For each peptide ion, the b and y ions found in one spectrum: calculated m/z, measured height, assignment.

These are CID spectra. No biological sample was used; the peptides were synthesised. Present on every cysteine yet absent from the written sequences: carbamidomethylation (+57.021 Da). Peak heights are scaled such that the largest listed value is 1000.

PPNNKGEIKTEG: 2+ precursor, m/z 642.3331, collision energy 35
306.130(60) <y3>
309.156(40) <b3>
423.199(60) <b4>
431.237(20) <y8^2>
434.225(140) <y4>
488.259(70) <y9^2>
489.772(1000) <b9^2>
540.296(650) <b10^2>
545.280(120) <y10^2>
547.309(250) <y5>
551.294(300) <b5>
593.807(820) <y11^2>
604.817(750) <b11^2>
608.315(30) <b6>
676.351(110) <y6>
733.373(90) <y7>
737.358(180) <b7>
850.442(390) <b8>
861.468(40) <y8>
978.537(390) <b9>
1089.553(20) <y10>
1186.606(40) <y11>

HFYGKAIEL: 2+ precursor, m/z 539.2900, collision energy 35
261.145(90) <y2>
285.135(700) <b2>
352.679(10) <b6^2>
374.229(20) <y3>
409.221(130) <b7^2>
445.266(20) <y4>
448.198(110) <b3>
470.761(20) <y8^2>
473.743(680) <b8^2>
505.219(50) <b4>
573.361(20) <y5>
630.382(180) <y6>
633.314(110) <b5>
704.352(80) <b6>
793.445(1000) <y7>
817.436(380) <b7>
940.514(350) <y8>
946.478(40) <b8>

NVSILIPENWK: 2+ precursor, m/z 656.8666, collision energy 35
214.119(50) <b2>
301.151(20) <b3>
333.192(20) <y2>
414.235(50) <b4>
447.235(20) <y3>
527.319(230) <b5>
550.311(30) <y9^2>
576.278(20) <y4>
599.845(20) <y10^2>
640.403(560) <b6>
673.330(1000) <y5>
737.456(10) <b7>
786.414(440) <y6>
899.499(430) <y7>
980.541(20) <b9>
1012.583(80) <y8>
1099.615(270) <y9>
1166.620(40) <b10>

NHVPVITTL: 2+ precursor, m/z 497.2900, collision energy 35
233.150(406) <y2>
334.197(567) <y3>
351.178(81) <b3>
381.219(54) <b7^2>
431.743(487) <b8^2>
447.281(162) <y4>
448.230(27) <b4>
547.299(243) <b5>
643.403(54) <y6>
660.383(1000) <b6>
761.430(595) <b7>
862.478(162) <b8>

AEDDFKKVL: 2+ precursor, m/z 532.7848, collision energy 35
201.087(190) <b2>
231.170(120) <y2>
244.184(10) <y4^2>
316.114(90) <b3>
317.718(160) <y5^2>
353.656(20) <b6^2>
359.265(150) <y3>
375.231(150) <y6^2>
417.703(30) <b7^2>
431.141(120) <b4>
432.745(1000) <y7^2>
467.237(420) <b8^2>
487.360(140) <y4>
497.266(230) <y8^2>
578.209(90) <b5>
634.429(300) <y5>
706.304(40) <b6>
749.456(130) <y6>
834.399(210) <b7>
864.483(320) <y7>
933.468(60) <b8>

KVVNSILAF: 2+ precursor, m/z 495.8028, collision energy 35
166.086(440) <y1>
237.123(420) <y2>
327.239(90) <b3>
350.207(120) <y3>
377.745(110) <b7^2>
413.263(420) <b8^2>
441.282(40) <b4>
463.292(60) <y4>
528.314(50) <b5>
550.324(40) <y5>
641.398(200) <b6>
664.366(70) <y6>
754.482(740) <b7>
763.435(20) <y7>
825.519(1000) <b8>

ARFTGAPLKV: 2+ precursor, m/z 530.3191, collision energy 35
228.146(10) <b2>
246.181(130) <y2>
351.190(100) <b7^2>
407.732(20) <b8^2>
456.318(120) <y4>
471.780(30) <b9^2>
476.262(20) <b4>
604.320(480) <b6>
701.373(30) <b7>
814.457(1000) <b8>
832.493(30) <y8>
942.552(20) <b9>

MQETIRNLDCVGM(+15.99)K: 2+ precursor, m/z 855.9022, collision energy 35
294.148(36) <y2>
351.170(107) <y3>
450.238(36) <y4>
476.715(36) <y8^2>
610.269(447) <y5>
611.308(125) <y10^2>
631.287(18) <b10^2>
661.831(54) <y11^2>
680.821(36) <b11^2>
709.332(107) <b12^2>
725.296(89) <y6>
726.353(125) <y12^2>
759.382(89) <b6>
782.849(36) <b13^2>
790.382(54) <y13^2>
838.380(1000) <y7>
873.425(36) <b7>
952.423(36) <y8>
986.509(107) <b8>
1101.536(839) <b9>
1108.524(54) <y9>
1261.566(71) <b10>
1322.656(18) <y11>
1360.635(196) <b11>
1417.656(71) <b12>
1451.698(36) <y12>

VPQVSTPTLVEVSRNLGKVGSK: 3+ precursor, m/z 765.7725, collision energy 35
325.187(80) <b3>
390.235(13) <y4>
424.255(53) <b4>
511.287(13) <b5>
572.844(13) <y11^2>
612.335(27) <b6>
637.365(27) <y12^2>
686.899(27) <y13^2>
688.435(40) <y7>
709.388(40) <b7>
743.441(40) <y14^2>
747.420(93) <b14^2>
802.478(27) <y8>
842.491(373) <y16^2>
893.015(120) <y17^2>
936.531(1000) <y18^2>
953.541(40) <b18^2>
986.065(773) <y19^2>
1003.076(40) <b19^2>
1031.586(13) <b20^2>
1050.095(453) <y20^2>
1075.102(27) <b21^2>
1098.621(53) <y21^2>

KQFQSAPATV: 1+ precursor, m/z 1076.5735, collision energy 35
387.224(120) <y4>
404.229(40) <b3>
458.261(40) <y5>
532.288(80) <b4>
545.293(50) <y6>
619.320(50) <b5>
673.352(420) <y7>
690.357(1000) <b6>
787.410(30) <b7>
820.420(90) <y8>
858.447(220) <b8>
948.479(40) <y9>
959.495(380) <b9>

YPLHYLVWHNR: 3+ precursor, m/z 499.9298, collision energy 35
175.119(48) <y1>
213.614(97) <y3^2>
261.123(81) <b2>
289.162(145) <y2>
306.654(339) <y4^2>
356.188(194) <y5^2>
374.207(65) <b3>
394.211(97) <b6^2>
412.730(48) <y6^2>
426.221(468) <y3>
443.745(65) <b7^2>
494.262(661) <y7^2>
511.266(81) <b4>
536.784(113) <b8^2>
562.791(484) <y8^2>
605.314(113) <b9^2>
612.300(597) <y4>
619.333(1000) <y9^2>
662.335(32) <b10^2>
667.859(919) <y10^2>
674.330(65) <b5>
711.369(177) <y5>
787.414(210) <b6>
824.453(48) <y6>
886.482(242) <b7>
987.516(32) <y7>
1072.562(32) <b8>

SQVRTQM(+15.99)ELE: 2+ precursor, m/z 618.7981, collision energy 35
216.098(30) <b2>
261.145(40) <y2>
315.166(20) <b3>
390.187(30) <y3>
424.208(20) <b7^2>
471.267(100) <b4>
488.729(300) <b8^2>
537.222(70) <y4>
545.271(1000) <b9^2>
572.315(20) <b5>
700.374(70) <b6>
766.329(50) <y6>
847.409(80) <b7>
922.430(50) <y7>
976.452(150) <b8>
1021.498(60) <y8>
1089.536(70) <b9>